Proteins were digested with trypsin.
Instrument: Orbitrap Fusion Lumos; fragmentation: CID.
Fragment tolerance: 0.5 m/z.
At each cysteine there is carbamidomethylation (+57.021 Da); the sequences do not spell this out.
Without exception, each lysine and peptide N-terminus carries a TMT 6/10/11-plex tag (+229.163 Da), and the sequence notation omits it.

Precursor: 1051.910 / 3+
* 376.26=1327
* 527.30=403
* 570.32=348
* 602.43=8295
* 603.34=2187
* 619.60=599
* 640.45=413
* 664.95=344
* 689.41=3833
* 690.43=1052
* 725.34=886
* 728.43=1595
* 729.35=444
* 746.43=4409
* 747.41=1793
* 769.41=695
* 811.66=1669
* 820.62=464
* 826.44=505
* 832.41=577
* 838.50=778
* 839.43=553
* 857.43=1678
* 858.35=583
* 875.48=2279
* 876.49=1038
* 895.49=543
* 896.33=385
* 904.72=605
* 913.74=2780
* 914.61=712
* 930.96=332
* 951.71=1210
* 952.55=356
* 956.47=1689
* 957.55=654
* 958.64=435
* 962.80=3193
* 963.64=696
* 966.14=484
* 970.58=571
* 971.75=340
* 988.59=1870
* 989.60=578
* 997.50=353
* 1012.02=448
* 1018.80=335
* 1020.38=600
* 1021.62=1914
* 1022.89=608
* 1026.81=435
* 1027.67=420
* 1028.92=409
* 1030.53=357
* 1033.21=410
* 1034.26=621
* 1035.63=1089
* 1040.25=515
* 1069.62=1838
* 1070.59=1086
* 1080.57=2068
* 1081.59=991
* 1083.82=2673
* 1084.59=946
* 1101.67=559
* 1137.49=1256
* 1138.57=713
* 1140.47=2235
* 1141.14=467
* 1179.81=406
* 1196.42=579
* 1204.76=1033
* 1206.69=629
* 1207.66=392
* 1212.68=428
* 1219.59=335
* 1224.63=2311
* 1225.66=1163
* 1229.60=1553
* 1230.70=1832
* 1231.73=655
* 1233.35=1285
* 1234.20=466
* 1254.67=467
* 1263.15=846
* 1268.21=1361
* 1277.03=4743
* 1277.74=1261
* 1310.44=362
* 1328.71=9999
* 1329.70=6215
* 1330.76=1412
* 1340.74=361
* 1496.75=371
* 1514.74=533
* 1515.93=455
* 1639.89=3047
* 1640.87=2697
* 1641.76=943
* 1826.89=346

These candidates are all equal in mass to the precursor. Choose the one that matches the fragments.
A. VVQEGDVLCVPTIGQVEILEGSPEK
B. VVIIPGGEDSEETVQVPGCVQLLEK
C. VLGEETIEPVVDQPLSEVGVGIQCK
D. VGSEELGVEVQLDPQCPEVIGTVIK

Best fit: A

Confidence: high
Assigned peaks: y1 (376.26); y3 (602.43); y4 (689.41); y5 (746.43); y6 (875.48); y7 (988.59); y8 (1101.67); y9 (1230.70); y10 (1329.70); y12 (1514.74); y15^2+ (913.74); y20^2+ (1206.69); b6 (857.43); b7 (956.47); b8 (1069.62); b9 (1229.60); b10 (1328.71); b13 (1639.89); b13^2+ (820.62); b16^2+ (962.80); b18^2+ (1083.82); b20^2+ (1204.76); b21^2+ (1233.35); b22^2+ (1277.03); y5-18 (728.43); y7-18 (970.58); b5-17 (725.34); b13-18^2+ (811.66); b19^2+ or y19-18^2+ (1140.47); b21-18^2+ or b21-17^2+ (1224.63); y3 13C (603.34); y4 13C (690.43); y5-18 13C (729.35); y5 13C (747.41); b6 13C (858.35); y6 13C (876.49); b7 13C (957.55); y7-18 13C (971.75); y7 13C (989.60); b8 13C (1070.59); y9 13C (1231.73); y10 13C (1330.76); y12 13C (1515.93); b13 13C (1640.87)